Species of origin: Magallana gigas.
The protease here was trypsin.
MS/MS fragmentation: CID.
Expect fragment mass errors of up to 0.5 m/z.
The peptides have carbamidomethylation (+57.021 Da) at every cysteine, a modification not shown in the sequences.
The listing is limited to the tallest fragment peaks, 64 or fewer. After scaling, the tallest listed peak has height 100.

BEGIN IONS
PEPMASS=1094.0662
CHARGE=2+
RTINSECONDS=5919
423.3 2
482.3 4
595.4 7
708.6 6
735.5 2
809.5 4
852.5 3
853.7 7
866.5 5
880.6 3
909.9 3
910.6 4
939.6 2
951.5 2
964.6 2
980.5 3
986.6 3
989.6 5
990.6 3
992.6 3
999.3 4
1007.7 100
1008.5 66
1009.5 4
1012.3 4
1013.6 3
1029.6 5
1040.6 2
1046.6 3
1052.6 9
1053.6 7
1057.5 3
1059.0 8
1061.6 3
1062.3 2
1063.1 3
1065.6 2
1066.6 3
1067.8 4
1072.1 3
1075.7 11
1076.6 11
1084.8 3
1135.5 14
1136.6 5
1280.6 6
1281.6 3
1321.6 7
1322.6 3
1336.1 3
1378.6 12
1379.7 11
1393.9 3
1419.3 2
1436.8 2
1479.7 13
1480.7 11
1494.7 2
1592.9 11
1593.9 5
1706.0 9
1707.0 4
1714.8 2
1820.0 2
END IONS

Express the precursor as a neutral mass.
2186.118 Da. Working: subtract the proton mass 1.00728 from the m/z, then multiply by 2.

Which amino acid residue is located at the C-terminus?
That is arginine (R).

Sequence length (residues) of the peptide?
It has 21 residues.

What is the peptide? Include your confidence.
#1 GDPVIIITGWKPGSGSTNTMR, probability 0.99

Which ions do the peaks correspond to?
482.3 is b5; 595.4 is b6; 708.6 is b7; 809.5 is b8; 866.5 is b9; 910.6 is y9; 1007.7 is y10; 1008.5 is y10 iso1; 1052.6 is b10; 1053.6 is b10 iso1; 1065.6 is y20(2+); 1135.5 is y11; 1136.6 is y11 iso1; 1321.6 is y12; 1322.6 is y12 iso1; 1378.6 is y13; 1379.7 is y13 iso1; 1393.9 is a14; 1479.7 is y14; 1480.7 is y14 iso1; 1592.9 is y15; 1593.9 is y15 iso1; 1706.0 is y16; 1707.0 is y16 iso1

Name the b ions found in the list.
b5, b6, b7, b8, b9 and b10.